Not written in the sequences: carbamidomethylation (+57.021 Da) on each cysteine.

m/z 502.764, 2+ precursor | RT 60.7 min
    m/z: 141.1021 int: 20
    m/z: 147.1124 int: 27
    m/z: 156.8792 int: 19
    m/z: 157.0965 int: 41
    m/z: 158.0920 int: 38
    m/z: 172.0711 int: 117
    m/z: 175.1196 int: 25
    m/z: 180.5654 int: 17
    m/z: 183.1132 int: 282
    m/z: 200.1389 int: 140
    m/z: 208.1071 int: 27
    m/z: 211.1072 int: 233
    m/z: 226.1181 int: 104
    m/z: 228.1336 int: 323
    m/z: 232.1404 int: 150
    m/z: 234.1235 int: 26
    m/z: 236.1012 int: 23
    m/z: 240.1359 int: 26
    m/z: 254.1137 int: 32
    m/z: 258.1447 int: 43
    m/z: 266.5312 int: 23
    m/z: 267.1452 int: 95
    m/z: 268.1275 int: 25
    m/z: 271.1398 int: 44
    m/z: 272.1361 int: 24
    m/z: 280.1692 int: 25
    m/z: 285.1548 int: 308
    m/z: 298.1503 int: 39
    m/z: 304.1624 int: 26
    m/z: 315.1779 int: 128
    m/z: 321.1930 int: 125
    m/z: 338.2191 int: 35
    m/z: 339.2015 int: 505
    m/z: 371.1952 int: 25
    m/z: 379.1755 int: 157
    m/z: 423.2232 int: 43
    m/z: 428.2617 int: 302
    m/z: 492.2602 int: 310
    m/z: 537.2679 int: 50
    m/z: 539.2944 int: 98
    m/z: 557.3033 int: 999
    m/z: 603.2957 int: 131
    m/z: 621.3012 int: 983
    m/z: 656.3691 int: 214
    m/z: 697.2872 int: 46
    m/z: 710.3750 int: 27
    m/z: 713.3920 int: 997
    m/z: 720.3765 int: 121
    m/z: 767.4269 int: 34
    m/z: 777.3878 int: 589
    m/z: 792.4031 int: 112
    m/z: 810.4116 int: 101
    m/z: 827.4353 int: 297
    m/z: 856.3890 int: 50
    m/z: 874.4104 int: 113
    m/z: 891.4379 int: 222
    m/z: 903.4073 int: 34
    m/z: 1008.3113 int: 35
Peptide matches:
#1 LNGVELM[Oxidation]GR 0.99
PTMs: oxidation on M7
Theoretical neutral mass: 1003.5121 Da
Explained intensity: 77%
Bond coverage: 8 of 8
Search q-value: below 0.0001
Protein: RNA-binding protein (B9G79_11775, A0A1Z3N9T6)
Organism: Bdellovibrio bacteriovorus
Precursor neutral mass: 1003.513 Da
Peak assignments: [(157.0965, "int. GV"), (158.0920, "y1-NH3"), (172.0711, "int. NG"), (175.1196, "y1"), (200.1389, "a2"), (211.1072, "b2-NH3"), (228.1336, "b2"), (232.1404, "y2"), (267.1452, "b3-H2O"), (268.1275, "b3-NH3"), (271.1398, "int. NGV"), (285.1548, "b3"), (315.1779, "y3-CH4SO"), (379.1755, "y3"), (428.2617, "y4-CH4SO"), (492.2602, "y4"), (557.3033, "y5-CH4SO"), (603.2957, "y5-H2O"), (621.3012, "y5"), (656.3691, "y6-CH4SO"), (713.3920, "y7-CH4SO"), (720.3765, "y6"), (777.3878, "y7"), (827.4353, "y8-CH4SO"), (874.4104, "y8-NH3"), (891.4379, "y8")]

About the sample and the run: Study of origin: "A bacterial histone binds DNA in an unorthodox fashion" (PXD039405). Sample details: organism: Bdellovibrio bacteriovorus; material: cells; extract: whole cell extract; method: Q Exactive, HCD, 120 min gradient. The proteins had been digested by trypsin. The peptide ions were fragmented by HCD.